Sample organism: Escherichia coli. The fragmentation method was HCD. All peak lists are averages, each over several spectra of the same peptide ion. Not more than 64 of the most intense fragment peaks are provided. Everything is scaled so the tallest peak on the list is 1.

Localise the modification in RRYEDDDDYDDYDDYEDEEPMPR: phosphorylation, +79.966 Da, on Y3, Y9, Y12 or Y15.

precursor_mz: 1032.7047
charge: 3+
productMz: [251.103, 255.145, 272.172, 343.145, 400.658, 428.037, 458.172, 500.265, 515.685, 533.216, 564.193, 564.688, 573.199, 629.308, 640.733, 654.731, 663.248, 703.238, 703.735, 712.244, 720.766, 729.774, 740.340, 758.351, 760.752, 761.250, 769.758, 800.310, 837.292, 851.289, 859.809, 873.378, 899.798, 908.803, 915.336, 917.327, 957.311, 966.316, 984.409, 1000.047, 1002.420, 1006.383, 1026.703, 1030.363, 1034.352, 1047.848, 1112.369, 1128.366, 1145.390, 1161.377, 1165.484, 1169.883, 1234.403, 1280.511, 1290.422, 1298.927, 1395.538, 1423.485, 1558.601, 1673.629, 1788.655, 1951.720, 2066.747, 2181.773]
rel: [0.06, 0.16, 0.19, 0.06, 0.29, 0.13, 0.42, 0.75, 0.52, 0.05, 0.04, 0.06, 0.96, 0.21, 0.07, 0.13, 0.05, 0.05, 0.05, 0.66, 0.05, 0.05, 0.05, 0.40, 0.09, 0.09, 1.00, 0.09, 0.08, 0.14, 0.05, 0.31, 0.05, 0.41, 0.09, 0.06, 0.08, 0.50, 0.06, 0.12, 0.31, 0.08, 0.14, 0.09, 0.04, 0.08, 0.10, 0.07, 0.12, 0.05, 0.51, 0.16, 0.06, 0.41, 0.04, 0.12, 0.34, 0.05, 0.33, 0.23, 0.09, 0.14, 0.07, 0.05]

The peptide is RRY[Phospho]EDDDDYDDYDDYEDEEPMPR, with the modification on Y3. Checked against b6++ at 458.172, b7++ at 515.685 and b8++ at 573.199: Y3 fits, no fit for Y9. A fit to b8++ at 573.199, b10++ at 712.244 and b11++ at 769.758 is obtained with Y3 and not with Y12. The fragment evidence, b8++ at 573.199, b10++ at 712.244 and b11++ at 769.758, agrees with Y3 but not with Y15.

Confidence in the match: confident, 99%
Marked peaks: 272.172 = y2 +PR, 500.265 = y4 +PM, 629.308 = y5 +E, 758.351 = y6 +E, 873.378 = y7 +D, 1002.420 = y8 +E, 1165.484 = y9 +Y, 1280.511 = y10 +D, 1395.538 = y11 +D, 1558.601 = y12 +Y, 1673.629 = y13 +D, 1788.655 = y14 +D, 1951.720 = y15 +Y, 2066.747 = y16 +D, 2181.773 = y17 +D, 343.145 = b4++, 800.310 = b5 +D, 400.658 = b5++, 915.336 = b6 +D, 458.172 = b6++, 1030.363 = b7 +D, 515.685 = b7++, 1145.390 = b8 +D, 573.199 = b8++, 654.731 = b9++ +Y, 1423.485 = b10 +D, 712.244 = b10++, 769.758 = b11++ +D, 851.289 = b12++ +Y, 908.803 = b13++ +D, 966.316 = b14++ +D, 1047.848 = b15++ +Y, 1112.369 = b16++ +E, 1169.883 = b17++ +D, 1234.403 = b18++ +E, 1298.927 = b19++ +E, 255.145 = y2-NH3, 740.340 = y6-H2O, 984.409 = y8-H2O, 1128.366 = b8-NH3, 564.193 = b8-H2O++, 564.688 = b8-NH3++, 703.238 = b10-H2O++, 703.735 = b10-NH3++, 760.752 = b11-H2O++, 761.250 = b11-NH3++, 899.798 = b13-H2O++, 957.311 = b14-H2O++, 1161.377 = b17-NH3++, 1000.047 = p-H3PO4+++, 1026.703 = p-H2O+++